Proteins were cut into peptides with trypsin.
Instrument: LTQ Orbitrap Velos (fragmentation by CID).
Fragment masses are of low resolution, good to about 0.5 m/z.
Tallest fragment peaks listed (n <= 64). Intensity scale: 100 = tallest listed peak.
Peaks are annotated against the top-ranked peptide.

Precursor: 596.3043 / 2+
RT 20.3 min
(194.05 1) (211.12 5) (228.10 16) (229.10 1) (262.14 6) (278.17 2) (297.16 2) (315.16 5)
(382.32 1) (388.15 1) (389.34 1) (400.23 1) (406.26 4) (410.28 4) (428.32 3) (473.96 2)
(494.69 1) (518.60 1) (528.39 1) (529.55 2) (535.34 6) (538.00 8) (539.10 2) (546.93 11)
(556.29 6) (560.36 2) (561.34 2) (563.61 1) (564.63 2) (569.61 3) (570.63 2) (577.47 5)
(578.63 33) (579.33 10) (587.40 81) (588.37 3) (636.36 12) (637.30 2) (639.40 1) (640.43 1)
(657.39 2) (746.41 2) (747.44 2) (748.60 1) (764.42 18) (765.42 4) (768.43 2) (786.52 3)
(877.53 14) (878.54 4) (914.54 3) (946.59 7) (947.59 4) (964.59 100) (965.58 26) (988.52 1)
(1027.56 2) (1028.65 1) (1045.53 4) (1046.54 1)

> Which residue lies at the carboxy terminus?
Lysine [K].

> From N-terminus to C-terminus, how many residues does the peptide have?
10 residues.

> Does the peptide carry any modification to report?
No, none to report.

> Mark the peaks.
{"y2+": 278.17, "y3+": 406.26, "y4+": 535.34, "y5+": 636.36, "y6+": 764.42, "y7+": 877.53, "y8+": 964.59, "y9++": 546.93, "b2+": 228.10, "b3+": 315.16, "b4+": 428.32, "b5+": 556.29, "b7+": 786.52, "b8+": 914.54, "b9+": 1045.53, "y6-H2O+": 746.41, "y6-NH3+": 747.44, "y8-H2O+": 946.59, "y9-H2O++": 538.00, "b2-NH3+": 211.12, "b4-H2O+": 410.28, "prec-H2O++": 587.40, "y5+ 13C": 637.30, "y6-NH3+ 13C": 748.60, "y6+ 13C": 765.42, "y7+ 13C": 878.54, "y8+ 13C": 965.58, "b9+ 13C": 1046.54}

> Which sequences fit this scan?
VQSLQTEQMK, probability 0.99

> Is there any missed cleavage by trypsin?
The peptide contains none.